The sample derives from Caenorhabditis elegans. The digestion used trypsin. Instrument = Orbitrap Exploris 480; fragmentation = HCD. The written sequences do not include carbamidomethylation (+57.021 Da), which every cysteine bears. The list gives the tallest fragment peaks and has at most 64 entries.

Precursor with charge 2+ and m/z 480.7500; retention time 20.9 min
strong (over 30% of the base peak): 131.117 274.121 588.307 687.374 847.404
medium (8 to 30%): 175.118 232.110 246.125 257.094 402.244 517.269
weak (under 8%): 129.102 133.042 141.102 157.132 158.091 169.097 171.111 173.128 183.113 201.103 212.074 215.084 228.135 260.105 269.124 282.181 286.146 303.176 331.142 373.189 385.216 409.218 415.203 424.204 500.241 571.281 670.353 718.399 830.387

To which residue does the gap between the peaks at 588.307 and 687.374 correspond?
Observed 99.067, residue mass 99.068, matched to valine (V).

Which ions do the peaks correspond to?
175.12: y1
303.18: y2
402.24: y3
517.27: y4
588.31: y5
687.37: y6
847.40: y7
424.20: y7^2
274.12: b2
373.19: b3
158.09: y1-NH3
286.15: y2-NH3
385.22: y3-NH3
500.24: y4-NH3
571.28: y5-NH3
670.35: y6-NH3
415.20: y7-H2O^2
246.13: a2
171.11: internal-VA
228.14: internal-VQ
232.11: internal-CV-CO
260.11: internal-CV
331.14: internal-CVA
133.04: imm C(cam)

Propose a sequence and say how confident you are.
ICVADVQR
Confidence: 99%

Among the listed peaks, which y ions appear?
y1, y2, y3, y4, y5, y6 and y7.